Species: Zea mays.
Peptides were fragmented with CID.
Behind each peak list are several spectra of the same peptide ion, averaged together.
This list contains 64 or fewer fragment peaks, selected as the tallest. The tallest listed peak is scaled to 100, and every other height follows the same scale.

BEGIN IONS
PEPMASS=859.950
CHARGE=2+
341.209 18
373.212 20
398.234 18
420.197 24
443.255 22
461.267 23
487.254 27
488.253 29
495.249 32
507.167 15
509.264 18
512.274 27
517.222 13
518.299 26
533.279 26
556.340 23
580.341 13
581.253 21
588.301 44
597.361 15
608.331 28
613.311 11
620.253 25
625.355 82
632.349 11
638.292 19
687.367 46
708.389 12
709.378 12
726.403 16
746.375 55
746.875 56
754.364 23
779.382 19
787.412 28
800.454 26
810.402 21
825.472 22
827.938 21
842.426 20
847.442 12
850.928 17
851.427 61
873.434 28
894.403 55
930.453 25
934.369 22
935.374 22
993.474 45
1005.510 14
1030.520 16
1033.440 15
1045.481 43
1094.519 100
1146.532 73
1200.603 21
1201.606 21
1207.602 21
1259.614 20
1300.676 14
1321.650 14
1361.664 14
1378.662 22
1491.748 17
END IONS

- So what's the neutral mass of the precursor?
  Mass (neutral) 1717.885 Da, computed as (m/z − 1.00728) × 2.

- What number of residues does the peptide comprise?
  16 residues.

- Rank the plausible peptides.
  VQLGNITVDM(ox)VLGGMR
Assignment confidence: 99%

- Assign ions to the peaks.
  y10 = 1094.519 | b6 = 625.355 | precursor-NH3++ = 851.427 | y14++ iso1 = 746.875 | y8 = 894.403 | y14++ = 746.375 | y9 = 993.474 | b5-NH3 = 495.249 | b6-NH3 = 608.331 | b5 = 512.274 | y5 = 533.279 | y4 = 420.197 | b8 = 825.472 | y13 = 1378.662 | y15++ = 810.402 | precursor-CH4SO++ = 827.938 | y11 = 1207.602 | y7 = 779.382 | b4 = 398.234 | b3 = 341.209 | precursor-H2O++ = 850.928 | y14 = 1491.748 | b7 = 726.403 | y10-CH4SO = 1030.520 | a6 = 597.361 | y12 = 1321.650 | b7-H2O = 708.389 | b7-NH3 = 709.378 | y6 = 632.349

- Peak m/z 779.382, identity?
  That peak, m/z 779.382, is y7: the last 7 residues (MVLGGMR), charge 1+.